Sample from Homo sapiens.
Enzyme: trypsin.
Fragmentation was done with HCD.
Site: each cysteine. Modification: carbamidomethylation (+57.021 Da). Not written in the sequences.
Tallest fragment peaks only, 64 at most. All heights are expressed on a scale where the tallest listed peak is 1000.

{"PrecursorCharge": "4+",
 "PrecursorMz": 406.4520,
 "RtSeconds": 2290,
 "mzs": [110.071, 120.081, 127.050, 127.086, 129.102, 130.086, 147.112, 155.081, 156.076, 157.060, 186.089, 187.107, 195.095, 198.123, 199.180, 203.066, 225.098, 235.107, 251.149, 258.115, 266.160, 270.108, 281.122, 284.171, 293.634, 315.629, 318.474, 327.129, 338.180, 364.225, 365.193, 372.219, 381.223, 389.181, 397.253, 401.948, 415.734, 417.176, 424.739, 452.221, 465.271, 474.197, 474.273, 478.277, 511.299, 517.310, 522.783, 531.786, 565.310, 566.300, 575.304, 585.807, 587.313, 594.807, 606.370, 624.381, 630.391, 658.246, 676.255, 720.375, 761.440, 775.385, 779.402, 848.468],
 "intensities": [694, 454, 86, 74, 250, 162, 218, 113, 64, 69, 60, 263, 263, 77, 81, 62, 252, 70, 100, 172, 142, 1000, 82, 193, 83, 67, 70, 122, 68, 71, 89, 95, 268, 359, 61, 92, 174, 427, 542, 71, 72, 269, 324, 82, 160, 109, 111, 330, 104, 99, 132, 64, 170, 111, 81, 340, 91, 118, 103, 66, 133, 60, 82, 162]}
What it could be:
* PGDFGSDVSHLNLHK - 99%
Formula: C71H107N21O23 | Monoisotopic mass: 1621.7849 Da | Matched intensity: 79% | Bond coverage: 13 of 14 | From protein: Glycine dehydrogenase (decarboxylating), mitochondrial (GLDC, P23378)
Ion assignments: 110.071 = immonium H; 120.081 = immonium F; 127.086 = a2; 129.102 = y1-H2O; 130.086 = y1-NH3; 147.112 = y1; 155.081 = b2; 187.107 = int VS; 203.066 = int SD; 225.098 = int SH; 251.149 = int HL; 266.160 = y2-H2O; 270.108 = b3; 284.171 = y2; 338.180 = int SHL; 365.193 = int HLN; 381.223 = y6++; 389.181 = a4; 397.253 = y3; 401.948 = precursor-H2O++++; 415.734 = y7-H2O++; 417.176 = b4; 424.739 = y7++; 452.221 = int SHLN; 465.271 = y8-H2O++; 474.197 = b5; 474.273 = y8++; 478.277 = int HLNL; 511.299 = y4; 522.783 = y9-H2O++; 531.786 = y9++; 566.300 = y10-H2O++; 575.304 = y10++; 594.807 = y11-H2O++; 624.381 = y5; 658.246 = b7-H2O; 676.255 = b7; 761.440 = y6; 848.468 = y7